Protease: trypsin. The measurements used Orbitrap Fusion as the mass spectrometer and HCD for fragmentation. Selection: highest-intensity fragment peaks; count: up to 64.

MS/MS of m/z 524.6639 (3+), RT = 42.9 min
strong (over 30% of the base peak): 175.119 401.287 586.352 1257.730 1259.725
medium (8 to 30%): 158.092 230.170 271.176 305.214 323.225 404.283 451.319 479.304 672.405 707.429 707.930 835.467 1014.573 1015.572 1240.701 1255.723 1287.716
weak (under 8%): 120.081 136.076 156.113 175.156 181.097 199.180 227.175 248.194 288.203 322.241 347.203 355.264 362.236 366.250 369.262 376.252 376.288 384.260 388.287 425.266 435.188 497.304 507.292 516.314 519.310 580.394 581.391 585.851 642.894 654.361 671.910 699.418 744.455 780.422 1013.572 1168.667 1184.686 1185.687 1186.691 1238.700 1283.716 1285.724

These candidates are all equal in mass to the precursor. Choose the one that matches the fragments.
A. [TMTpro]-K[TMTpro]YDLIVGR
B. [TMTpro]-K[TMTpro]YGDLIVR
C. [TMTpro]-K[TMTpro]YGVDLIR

Final answer: C, [TMTpro]-K[TMTpro]YGVDLIR.

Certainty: secure
Annotated peaks: 401.287 is y3; 175.119 is y1; 586.352 is b5++; 835.467 is y7; 305.214 is tag ion; 158.092 is y1-NH3; 271.176 is y2-NH3; 672.405 is y6; 479.304 is b3++; 199.180 is int LI-CO; 516.314 is y4; 136.076 is imm Y; 227.175 is int LI; 369.262 is b1++; 288.203 is y2; 642.894 is b6++; 435.188 is int YGVD; 384.260 is y3-NH3